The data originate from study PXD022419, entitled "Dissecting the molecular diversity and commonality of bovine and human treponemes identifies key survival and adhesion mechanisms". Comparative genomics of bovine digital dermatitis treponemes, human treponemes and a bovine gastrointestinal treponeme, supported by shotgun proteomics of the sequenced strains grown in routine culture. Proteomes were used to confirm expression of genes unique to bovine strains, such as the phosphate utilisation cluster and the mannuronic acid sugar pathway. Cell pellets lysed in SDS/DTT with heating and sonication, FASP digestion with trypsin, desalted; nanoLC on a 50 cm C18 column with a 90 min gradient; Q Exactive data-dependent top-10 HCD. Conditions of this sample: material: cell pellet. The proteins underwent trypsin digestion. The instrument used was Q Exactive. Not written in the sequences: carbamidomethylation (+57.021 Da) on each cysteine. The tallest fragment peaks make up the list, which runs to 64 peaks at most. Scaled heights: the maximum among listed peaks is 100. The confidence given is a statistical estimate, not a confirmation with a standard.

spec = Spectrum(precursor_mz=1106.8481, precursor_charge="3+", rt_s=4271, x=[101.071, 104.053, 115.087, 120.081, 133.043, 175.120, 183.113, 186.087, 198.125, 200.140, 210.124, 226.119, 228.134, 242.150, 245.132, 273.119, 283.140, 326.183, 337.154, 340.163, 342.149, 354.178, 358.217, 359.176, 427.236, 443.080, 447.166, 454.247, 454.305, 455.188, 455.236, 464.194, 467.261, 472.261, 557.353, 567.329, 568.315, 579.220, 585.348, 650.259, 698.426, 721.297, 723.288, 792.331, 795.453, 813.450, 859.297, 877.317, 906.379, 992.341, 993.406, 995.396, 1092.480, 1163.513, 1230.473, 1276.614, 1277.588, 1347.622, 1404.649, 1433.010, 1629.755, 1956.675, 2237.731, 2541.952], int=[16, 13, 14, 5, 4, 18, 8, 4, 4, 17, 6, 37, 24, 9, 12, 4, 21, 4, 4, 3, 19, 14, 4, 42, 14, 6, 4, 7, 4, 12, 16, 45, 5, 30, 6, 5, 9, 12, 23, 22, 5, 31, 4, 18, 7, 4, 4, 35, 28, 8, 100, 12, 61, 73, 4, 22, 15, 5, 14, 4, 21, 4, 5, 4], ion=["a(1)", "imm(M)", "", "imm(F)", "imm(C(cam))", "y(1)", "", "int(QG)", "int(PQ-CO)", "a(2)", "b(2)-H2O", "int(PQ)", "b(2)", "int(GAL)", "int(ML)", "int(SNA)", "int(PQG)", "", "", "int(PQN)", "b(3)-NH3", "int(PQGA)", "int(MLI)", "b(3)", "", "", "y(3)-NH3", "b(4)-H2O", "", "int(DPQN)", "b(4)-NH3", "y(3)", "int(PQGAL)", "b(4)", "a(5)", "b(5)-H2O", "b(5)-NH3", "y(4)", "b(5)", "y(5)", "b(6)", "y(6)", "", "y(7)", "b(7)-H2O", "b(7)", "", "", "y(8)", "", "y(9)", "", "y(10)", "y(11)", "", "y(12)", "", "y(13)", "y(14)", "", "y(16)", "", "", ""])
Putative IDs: {"QVMLIIDPQNDFCDPQGALAVSNAAADCER": "99%"}
Molecular formula: C138H220N40O49S3; Precursor mass error: +3.3 ppm; Explained intensity: 85%; Bonds covered: 20 of 29; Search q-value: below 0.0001; Neutral mass: 3317.522 Da; Stretches of unproven order: Q1-V2, P8-D14, P15-Q16, C28-E29